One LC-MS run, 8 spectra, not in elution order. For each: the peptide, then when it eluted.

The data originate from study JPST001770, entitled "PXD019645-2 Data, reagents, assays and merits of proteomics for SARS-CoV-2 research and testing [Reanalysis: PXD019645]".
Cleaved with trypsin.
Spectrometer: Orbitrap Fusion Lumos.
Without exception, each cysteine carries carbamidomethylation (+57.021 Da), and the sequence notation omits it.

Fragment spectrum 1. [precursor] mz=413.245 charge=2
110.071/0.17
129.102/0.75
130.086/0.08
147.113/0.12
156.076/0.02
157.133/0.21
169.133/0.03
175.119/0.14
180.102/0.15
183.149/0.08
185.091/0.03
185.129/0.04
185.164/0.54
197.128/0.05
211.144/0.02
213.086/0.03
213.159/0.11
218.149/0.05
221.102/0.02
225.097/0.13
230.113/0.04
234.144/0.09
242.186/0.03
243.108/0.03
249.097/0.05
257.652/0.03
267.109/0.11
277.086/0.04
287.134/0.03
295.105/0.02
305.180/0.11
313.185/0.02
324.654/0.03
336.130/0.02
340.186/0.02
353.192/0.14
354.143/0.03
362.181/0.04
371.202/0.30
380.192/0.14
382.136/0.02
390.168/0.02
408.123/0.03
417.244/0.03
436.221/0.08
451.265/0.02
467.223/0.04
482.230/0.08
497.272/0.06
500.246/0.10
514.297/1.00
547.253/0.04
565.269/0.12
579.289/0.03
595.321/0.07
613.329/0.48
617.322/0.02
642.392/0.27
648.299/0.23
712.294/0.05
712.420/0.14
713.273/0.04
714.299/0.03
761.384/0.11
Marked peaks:
y1-H2O: 129.10
a2: 185.16
y5: 613.33
y3: 371.20
imm H: 110.07
int. LEH: 380.19
y3-H2O: 353.19
y1: 147.11
b2: 213.16
y4: 500.25
y2: 234.14
y1-NH3: 130.09
y4-H2O: 482.23
y5-H2O: 595.32
int. LEHS: 467.22
int. LEH-H2O: 362.18
Assignment: LVLEHSK
Estimated confidence: 95%
Elution time: 3.6 minutes

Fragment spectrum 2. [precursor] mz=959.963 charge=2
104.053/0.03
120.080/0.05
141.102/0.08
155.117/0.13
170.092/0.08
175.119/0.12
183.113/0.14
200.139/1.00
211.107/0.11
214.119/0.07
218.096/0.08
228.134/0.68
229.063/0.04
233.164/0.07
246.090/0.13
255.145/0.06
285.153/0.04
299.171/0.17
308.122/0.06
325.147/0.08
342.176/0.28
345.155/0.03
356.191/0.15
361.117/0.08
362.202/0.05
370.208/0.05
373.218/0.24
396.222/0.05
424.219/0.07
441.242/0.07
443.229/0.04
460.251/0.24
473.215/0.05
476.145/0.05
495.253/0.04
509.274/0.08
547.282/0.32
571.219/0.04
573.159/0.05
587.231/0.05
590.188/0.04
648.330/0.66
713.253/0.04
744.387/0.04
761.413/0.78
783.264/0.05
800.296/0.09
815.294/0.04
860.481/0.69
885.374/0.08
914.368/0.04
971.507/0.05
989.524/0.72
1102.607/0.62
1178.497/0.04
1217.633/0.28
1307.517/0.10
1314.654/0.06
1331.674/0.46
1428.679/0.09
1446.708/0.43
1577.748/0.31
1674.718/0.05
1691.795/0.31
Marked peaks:
a2: 200.14
y7: 761.41
y9: 989.52
y8: 860.48
b2: 228.13
y6: 648.33
y10: 1102.61
y12: 1331.67
y13: 1446.71
y5: 547.28
y14: 1577.75
y15: 1691.80
b3: 342.18
y11: 1217.63
y4: 460.25
y3: 373.22
y3-NH3: 356.19
int. NM: 246.09
y1: 175.12
b2-NH3: 211.11
int. NMD: 361.12
int. NM-CO: 218.10
b3-NH3: 325.15
y12-NH3: 1314.65
y9-H2O: 971.51
int. MDND: 476.15
b4: 473.22
y7-NH3: 744.39
b5-NH3: 571.22
imm M: 104.05
Assignment: NINMDNDLEVLTSSPTR
Estimated confidence: 99%
Likely also present: NLAAAAVEEYSCEFGSAK, charge 2, m/z 958.94; its peaks: b3 299.17, y4 362.20, b4 370.21, b5 441.24, y5 509.27, y8 885.37
Elution time: 12.8 minutes

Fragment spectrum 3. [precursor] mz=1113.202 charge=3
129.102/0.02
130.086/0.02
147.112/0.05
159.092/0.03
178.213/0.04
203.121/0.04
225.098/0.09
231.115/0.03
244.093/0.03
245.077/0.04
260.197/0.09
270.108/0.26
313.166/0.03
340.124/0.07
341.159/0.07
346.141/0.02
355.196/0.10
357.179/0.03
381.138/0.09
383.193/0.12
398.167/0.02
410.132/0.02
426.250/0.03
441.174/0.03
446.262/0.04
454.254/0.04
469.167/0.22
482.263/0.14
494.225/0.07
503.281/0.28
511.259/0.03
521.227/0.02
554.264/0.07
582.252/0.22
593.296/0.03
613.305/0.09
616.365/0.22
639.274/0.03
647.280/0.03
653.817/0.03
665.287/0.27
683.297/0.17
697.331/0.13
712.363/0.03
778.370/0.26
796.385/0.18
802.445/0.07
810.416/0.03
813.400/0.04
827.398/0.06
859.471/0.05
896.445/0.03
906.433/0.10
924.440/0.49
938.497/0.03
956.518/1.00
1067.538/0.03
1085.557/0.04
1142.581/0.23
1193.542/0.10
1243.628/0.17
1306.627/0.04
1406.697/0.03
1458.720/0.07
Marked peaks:
y9: 956.52
b8: 924.44
y5: 503.28
b6-H2O: 665.29
int. PGD: 270.11
b7-H2O: 778.37
y11: 1142.58
b5: 582.25
b4: 469.17
y6: 616.37
b7: 796.39
b6: 683.30
y12: 1243.63
int. PGDIV: 482.26
int. PGDI: 383.19
b11: 1193.54
b8-H2O: 906.43
b2: 225.10
y2: 260.20
int. PGDIVM: 613.31
y14: 1458.72
int. PGW: 341.16
b3: 340.12
y7: 802.45
y8: 859.47
y1: 147.11
y4: 446.26
b12: 1306.63
int. DE: 245.08
y10: 1085.56
int. VM-CO: 203.12
int. GGE: 244.09
imm W: 159.09
b12(2+): 653.82
int. VM: 231.12
a4: 441.17
int. LGGE: 357.18
a8: 896.45
int. QPGD: 398.17
y1-NH3: 130.09
int. MVD: 346.14
y1-H2O: 129.10
Assignment: SHDEITIQPGDIVMVDESQTGEPGWLGGELK
Estimated confidence: 99%
Elution time: 15.3 minutes

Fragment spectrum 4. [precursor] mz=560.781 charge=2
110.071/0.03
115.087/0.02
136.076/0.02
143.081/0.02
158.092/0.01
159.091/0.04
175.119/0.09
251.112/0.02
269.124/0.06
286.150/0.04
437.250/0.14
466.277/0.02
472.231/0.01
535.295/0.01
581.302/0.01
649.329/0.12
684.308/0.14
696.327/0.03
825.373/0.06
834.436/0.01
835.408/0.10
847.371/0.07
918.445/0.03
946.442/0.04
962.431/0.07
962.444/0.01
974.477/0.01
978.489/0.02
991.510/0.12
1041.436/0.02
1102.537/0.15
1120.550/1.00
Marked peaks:
precursor: 1120.55
b5: 684.31
y3: 437.25
y5: 649.33
y7: 991.51
y6: 835.41
y1: 175.12
b6: 847.37
b2-NH3: 269.12
b2: 286.15
b7: 946.44
imm W: 159.09
a7: 918.45
imm Y: 136.08
y7-NH3: 974.48
b3: 472.23
y1-NH3: 158.09
Assignment: ERWPDYVR
Estimated confidence: 99%
Elution time: 7.1 minutes

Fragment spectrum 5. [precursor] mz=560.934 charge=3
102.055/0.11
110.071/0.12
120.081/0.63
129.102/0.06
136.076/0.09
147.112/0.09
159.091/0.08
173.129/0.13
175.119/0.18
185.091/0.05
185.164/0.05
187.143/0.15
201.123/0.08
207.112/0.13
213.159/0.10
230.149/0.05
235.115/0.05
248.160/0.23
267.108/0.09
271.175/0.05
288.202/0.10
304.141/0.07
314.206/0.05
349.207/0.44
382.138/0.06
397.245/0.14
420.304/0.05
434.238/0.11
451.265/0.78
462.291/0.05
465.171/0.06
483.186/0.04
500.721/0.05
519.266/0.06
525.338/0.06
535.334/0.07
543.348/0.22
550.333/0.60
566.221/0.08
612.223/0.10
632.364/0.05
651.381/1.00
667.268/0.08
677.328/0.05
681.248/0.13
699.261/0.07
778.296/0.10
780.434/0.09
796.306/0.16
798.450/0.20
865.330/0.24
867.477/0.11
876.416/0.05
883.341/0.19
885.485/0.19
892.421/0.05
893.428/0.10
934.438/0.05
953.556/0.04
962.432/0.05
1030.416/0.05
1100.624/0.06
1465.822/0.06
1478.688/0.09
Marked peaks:
y5: 651.38
y3: 451.27
imm F: 120.08
y4: 550.33
b8-H2O: 865.33
y6: 798.45
y7: 885.49
b8: 883.34
y1: 175.12
b7: 796.31
int. TV-CO: 173.13
imm H: 110.07
y3-NH3: 434.24
y7-H2O: 867.48
imm E: 102.06
y2: 288.20
b7-H2O: 778.30
imm Y: 136.08
y6-H2O: 780.43
y12-H2O: 1478.69
int. HE: 267.11
b5: 566.22
b6: 667.27
int. TV: 201.12
b3-H2O: 304.14
int. HED: 382.14
b2: 185.09
y2-NH3: 271.18
b9: 1030.42
int. HEDT: 483.19
Assignment: SPHEDTESFTVYLR
Estimated confidence: 99%
Elution time: 10.0 minutes

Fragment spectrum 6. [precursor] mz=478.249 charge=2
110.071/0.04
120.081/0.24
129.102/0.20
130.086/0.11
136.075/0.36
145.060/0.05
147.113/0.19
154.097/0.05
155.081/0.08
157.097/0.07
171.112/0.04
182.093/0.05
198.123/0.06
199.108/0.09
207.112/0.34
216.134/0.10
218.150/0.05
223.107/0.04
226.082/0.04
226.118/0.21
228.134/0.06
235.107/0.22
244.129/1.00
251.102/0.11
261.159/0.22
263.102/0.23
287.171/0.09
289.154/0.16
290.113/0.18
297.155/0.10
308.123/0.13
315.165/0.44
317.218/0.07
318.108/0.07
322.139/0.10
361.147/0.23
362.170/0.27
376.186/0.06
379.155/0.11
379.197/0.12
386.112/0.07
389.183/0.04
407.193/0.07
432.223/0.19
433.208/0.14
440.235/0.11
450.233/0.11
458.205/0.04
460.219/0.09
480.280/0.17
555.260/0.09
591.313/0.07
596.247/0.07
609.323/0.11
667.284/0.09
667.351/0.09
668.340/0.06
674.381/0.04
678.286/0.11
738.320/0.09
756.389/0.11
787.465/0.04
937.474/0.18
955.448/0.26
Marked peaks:
imm Y: 136.08
imm F: 120.08
y1-H2O: 129.10
y1: 147.11
y4: 480.28
y1-NH3: 130.09
b6-H2O: 678.29
y6: 756.39
y5: 609.32
y3: 317.22
y5-H2O: 591.31
b2-H2O: 182.09
b4-H2O: 458.21
Assignment: QAFEYGIK
Estimated confidence: 99%
Elution time: 8.0 minutes

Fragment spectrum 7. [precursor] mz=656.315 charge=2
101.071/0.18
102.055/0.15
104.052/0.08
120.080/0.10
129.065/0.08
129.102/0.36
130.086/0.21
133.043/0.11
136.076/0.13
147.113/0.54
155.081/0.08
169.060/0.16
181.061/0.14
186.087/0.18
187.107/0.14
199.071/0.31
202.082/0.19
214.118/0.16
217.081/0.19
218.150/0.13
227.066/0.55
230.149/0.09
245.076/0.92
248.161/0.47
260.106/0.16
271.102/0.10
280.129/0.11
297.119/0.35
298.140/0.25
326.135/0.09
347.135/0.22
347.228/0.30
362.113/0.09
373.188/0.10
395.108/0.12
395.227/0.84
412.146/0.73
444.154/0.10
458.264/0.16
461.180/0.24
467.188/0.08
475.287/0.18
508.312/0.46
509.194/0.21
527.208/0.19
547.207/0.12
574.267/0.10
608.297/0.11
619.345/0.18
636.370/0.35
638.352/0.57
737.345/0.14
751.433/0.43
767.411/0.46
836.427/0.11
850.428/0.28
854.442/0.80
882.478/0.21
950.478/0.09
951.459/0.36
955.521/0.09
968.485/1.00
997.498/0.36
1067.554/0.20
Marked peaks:
y8: 968.49
b2: 245.08
y3: 395.23
y7: 854.44
b2-H2O: 227.07
y1: 147.11
y2: 248.16
y6: 767.41
y4: 508.31
y8-NH3: 951.46
y1-H2O: 129.10
y5: 636.37
int. NSMQ: 461.18
int. SMQ: 347.14
y1-NH3: 130.09
y9: 1067.55
int. NS: 202.08
a2: 217.08
b5-H2O: 527.21
y5-NH3: 619.35
imm Q: 101.07
int. VN: 214.12
int. MQ: 260.11
a1: 102.06
y7-H2O: 836.43
int. MQI: 373.19
imm F: 120.08
b3-H2O: 326.14
y8-H2O: 950.48
y2-H2O: 230.15
imm M: 104.05
Assignment: EDVNSMQIFTK
Estimated confidence: 99%
Elution time: 10.6 minutes

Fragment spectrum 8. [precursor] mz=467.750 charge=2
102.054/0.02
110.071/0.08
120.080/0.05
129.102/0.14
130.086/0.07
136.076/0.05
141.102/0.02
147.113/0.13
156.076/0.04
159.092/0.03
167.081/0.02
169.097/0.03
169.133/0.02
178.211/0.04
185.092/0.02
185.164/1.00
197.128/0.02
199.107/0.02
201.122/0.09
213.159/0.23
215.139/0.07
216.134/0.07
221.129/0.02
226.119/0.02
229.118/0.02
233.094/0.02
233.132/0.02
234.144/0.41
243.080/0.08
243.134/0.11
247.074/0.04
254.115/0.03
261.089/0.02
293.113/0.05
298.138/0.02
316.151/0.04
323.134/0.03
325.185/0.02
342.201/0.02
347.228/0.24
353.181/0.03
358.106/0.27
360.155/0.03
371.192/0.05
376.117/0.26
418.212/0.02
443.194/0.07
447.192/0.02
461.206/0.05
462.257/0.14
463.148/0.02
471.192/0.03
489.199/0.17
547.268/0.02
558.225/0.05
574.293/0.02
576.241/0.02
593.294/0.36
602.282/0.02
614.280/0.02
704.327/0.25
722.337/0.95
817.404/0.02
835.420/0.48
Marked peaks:
a2: 185.16
y6: 722.34
y7: 835.42
y2: 234.14
y5: 593.29
int. EMD-H2O: 358.11
int. EMD: 376.12
y6-H2O: 704.33
y3: 347.23
b2: 213.16
int. LEMD: 489.20
y1-H2O: 129.10
y4: 462.26
y1: 147.11
int. LE: 243.13
int. IS: 201.12
int. EM-H2O: 243.08
y2-H2O: 216.13
y1-NH3: 130.09
int. LE-CO: 215.14
int. DIS: 316.15
int. MD: 247.07
int. MDI: 360.16
int. EM: 261.09
int. DI: 229.12
int. EM-CO: 233.09
y7(2+): 418.21
int. DIS-H2O: 298.14
b3: 342.20
int. MDIS: 447.19
imm E: 102.05
y7-H2O: 817.40
Assignment: VLEMDISK
Estimated confidence: 99%
Elution time: 8.6 minutes